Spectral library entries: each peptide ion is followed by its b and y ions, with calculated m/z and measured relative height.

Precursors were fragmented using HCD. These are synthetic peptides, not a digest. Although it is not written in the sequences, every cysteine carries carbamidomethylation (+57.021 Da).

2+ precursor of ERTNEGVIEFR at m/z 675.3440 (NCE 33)
175.119 49 y1
286.151 8 b2
322.187 100 y2
332.195 6 y5++
451.230 29 y3
501.242 3 b4
564.314 18 y4
610.823 45 y10++
630.284 11 b5
687.306 8 b6
720.404 30 y6
786.374 23 b7
849.446 11 y7
899.458 20 b8
963.489 13 y8
1028.501 68 b9
1064.537 33 y9
1175.569 11 b10

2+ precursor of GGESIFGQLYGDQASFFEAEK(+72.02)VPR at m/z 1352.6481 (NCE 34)
115.050 5 b2
175.119 38 y1
244.093 19 b3
272.172 100 y2
331.125 24 b4
371.240 26 y3
444.209 11 b5
571.356 37 y4
591.277 5 b6
648.299 7 b7
700.399 19 y5
771.436 36 y6
776.357 11 b8
889.441 6 b9
900.479 30 y7
1047.547 43 y8
1194.615 26 y9
1281.647 52 y10
1352.684 33 y11
1480.743 45 y12
1595.770 12 y13
1652.792 66 y14
1815.855 53 y15
1928.939 13 y16

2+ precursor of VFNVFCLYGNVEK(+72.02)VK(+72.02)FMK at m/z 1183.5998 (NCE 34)
147.113 14 y1
247.144 37 b2
278.153 16 y2
361.187 100 b3
425.222 25 y3
460.255 19 b4
607.324 5 b5
625.338 54 y4
724.406 24 y5
924.522 18 y6
1053.565 16 y7
1152.633 6 y8
1266.676 5 y9
1323.698 37 y10
1486.761 28 y11
1599.845 9 y12

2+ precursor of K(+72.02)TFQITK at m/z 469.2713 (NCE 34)
147.113 100 y1
248.160 47 y2
302.171 31 b2
361.245 26 y3
369.213 83 y6++
449.239 12 b3
489.303 8 y4
577.298 16 b4
636.372 52 y5
737.419 50 y6

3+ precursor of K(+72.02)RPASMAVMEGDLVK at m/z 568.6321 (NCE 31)
147.113 23 y1
246.181 10 y2
306.677 1 b5++
359.265 19 y3
372.197 6 b6++
396.202 11 y7++
407.716 30 b7++
457.250 9 b8++
474.292 4 y4
525.314 14 b4
531.314 32 y5
612.346 39 b5
660.356 57 y6
673.316 2 b12++
729.858 2 b13++
743.387 51 b6
779.392 2 b14++
791.397 100 y7
814.424 94 b7
890.465 23 y8
913.492 32 b8
961.502 9 y9
1044.533 3 b9
1092.543 1 y10

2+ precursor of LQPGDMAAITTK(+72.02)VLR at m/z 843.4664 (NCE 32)
175.119 47 y1
242.150 80 b2
288.203 11 y2
339.203 1 b3
387.271 3 y3
587.388 6 y4
688.435 7 y5
722.895 45 y13++
789.483 36 y6
897.450 4 b9
902.567 30 y7
973.604 61 y8
1044.641 51 y9
1175.682 17 y10
1290.709 38 y11
1347.730 4 y12
1444.783 100 y13

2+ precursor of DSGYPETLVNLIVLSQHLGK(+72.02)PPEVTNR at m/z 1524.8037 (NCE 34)
175.119 6 y1
203.066 1 b2
260.088 3 b3
289.162 2 y2
390.210 6 y3
423.151 4 b4
489.278 8 y4
618.321 1 y5
649.246 1 b6
715.373 8 y6
750.294 3 b7
812.426 100 y7
863.378 6 b8
962.447 5 b9
1012.542 6 y8
1044.084 1 y18++
1069.564 28 y9
1076.490 2 b10
1182.648 14 y10
1189.573 6 b11
1200.684 1 y21++
1302.658 2 b12
1313.732 2 y23++
1319.707 13 y11
1447.765 7 y12
1467.290 1 y26++
1534.797 16 y13
1647.881 14 y14
1729.901 1 b16
1746.950 15 y15
1860.034 6 y16
1973.118 2 y17

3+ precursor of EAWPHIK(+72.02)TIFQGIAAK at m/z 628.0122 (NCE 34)
147.113 28 y1
201.087 14 b2
218.150 27 y2
289.187 52 y3
367.713 5 y7++
402.271 7 y4
459.293 72 y5
587.351 43 y6
699.909 26 y12++
734.362 6 b6
734.420 100 y7
748.435 36 y13++
841.475 6 y14++
847.504 17 y8
948.551 33 y9
1035.526 7 b8
1148.667 27 y10
1261.751 17 y11
1398.810 7 y12

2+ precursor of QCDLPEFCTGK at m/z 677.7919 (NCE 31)
147.113 100 y1
204.134 7 y2
289.096 3 b2
305.182 5 y3
404.123 5 b3
419.692 7 y7++
465.213 10 y4
476.234 6 y8++
612.281 11 y5
741.324 4 y6
838.376 34 y7
890.371 1 b7
951.460 3 y8
1066.487 7 y9
1226.518 2 y10

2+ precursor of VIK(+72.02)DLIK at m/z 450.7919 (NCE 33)
147.113 43 y1
213.160 9 b2
260.197 13 y2
373.281 16 y3
401.258 6 y6++
413.276 4 b3
488.308 18 y4
528.303 7 b4
688.424 100 y5
801.508 41 y6

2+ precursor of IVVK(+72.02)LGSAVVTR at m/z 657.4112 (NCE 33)
175.119 16 y1
213.160 42 b2
276.167 4 y2
312.228 7 b3
375.235 3 y3
470.297 1 b9++
474.303 3 y4
501.801 8 y9++
512.344 10 b4
545.341 4 y5
551.335 4 y10++
625.428 2 b5
632.373 10 y6
689.394 100 y7
802.478 97 y8
1002.594 46 y9
1101.663 48 y10
1200.731 3 y11

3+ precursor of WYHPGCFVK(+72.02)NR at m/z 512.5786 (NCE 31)
175.119 31 y1
244.108 5 b3++
245.143 2 y3++
289.162 14 y2
294.677 9 y4++
487.209 25 b3
489.278 100 y3
588.346 48 y4
641.283 2 b5
735.415 21 y5
952.467 9 y7